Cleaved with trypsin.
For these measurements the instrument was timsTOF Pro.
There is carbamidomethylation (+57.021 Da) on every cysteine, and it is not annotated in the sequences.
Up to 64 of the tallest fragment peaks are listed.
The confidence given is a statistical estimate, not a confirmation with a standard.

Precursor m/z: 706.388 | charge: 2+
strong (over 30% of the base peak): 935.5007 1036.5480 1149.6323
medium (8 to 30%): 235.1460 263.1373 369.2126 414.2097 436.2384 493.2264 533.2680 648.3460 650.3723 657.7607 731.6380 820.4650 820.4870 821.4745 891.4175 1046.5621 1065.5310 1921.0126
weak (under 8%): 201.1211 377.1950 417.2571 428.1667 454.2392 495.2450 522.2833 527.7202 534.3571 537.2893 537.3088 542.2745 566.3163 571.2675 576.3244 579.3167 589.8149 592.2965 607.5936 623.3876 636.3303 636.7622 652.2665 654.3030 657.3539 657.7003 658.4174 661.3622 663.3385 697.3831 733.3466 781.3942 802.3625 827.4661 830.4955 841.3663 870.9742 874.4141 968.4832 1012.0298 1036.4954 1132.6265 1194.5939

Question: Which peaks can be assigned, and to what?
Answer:
y4+: 436.24
y5+ +T: 537.29
y6+ +L: 650.37
y9+ +DLG: 935.50
y10+ +T: 1036.55
y11+ +L: 1149.63
b2+ +VY: 263.14
b5+ +LTD: 592.30
y11-H2O++: 566.32
a2+: 235.15
parent-H2O++: 697.38
int YLTD: 493.23

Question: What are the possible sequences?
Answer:
1. VYLTDLGLTSTTK - 0.99